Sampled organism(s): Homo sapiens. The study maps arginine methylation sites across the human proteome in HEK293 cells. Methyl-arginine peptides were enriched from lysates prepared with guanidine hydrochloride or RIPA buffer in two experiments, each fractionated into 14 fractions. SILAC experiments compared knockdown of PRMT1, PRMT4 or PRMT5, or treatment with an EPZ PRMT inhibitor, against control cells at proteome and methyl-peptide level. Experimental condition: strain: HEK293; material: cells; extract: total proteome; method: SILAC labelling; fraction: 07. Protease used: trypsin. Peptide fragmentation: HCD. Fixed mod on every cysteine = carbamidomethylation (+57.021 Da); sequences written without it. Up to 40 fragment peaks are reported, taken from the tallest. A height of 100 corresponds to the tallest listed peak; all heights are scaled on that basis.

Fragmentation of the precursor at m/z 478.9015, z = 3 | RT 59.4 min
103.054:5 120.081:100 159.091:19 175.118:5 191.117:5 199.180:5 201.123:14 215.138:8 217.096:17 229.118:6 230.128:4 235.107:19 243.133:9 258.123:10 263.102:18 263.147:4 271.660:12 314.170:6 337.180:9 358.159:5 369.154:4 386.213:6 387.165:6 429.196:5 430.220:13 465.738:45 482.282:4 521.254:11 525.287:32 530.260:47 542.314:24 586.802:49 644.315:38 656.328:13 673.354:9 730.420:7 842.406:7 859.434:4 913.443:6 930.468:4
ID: FDIEAWMPGRGR
Probability correct: 99%
Modifications: none
Molecular formula: C64H95N19O17S
Calculated mass: 1433.6874 Da
Share of listed intensity explained: 92%
Taxon: Homo sapiens
Observed mass: 1433.683 Da
Explained peaks: y(1) at 175.118; y(5) at 542.314; y(5)(2+) at 271.660; y(6) at 673.354; y(6)(2+) at 337.180; y(7) at 859.434; y(7)(2+) at 430.220; y(8) at 930.468; y(8)(2+) at 465.738; y(9)(2+) at 530.260; y(10)(2+) at 586.802; y(11)(2+) at 644.315; b(2) at 263.102; y(5)-NH3 at 525.287; y(5)-NH3(2+) at 263.147; y(6)-NH3 at 656.328; y(7)-NH3 at 842.406; y(8)-NH3 at 913.443; y(9)-H2O(2+) at 521.254; a(2) at 235.107; internal DI-CO at 201.123; internal IE-CO at 215.138; internal DI at 229.118; internal AW-CO at 230.128; internal IE at 243.133; internal AW at 258.123; internal IEA at 314.170; internal DIE at 358.159; internal EAW-H2O at 369.154; internal EAW at 387.165; internal DIEA at 429.196; immonium F at 120.081; immonium W at 159.091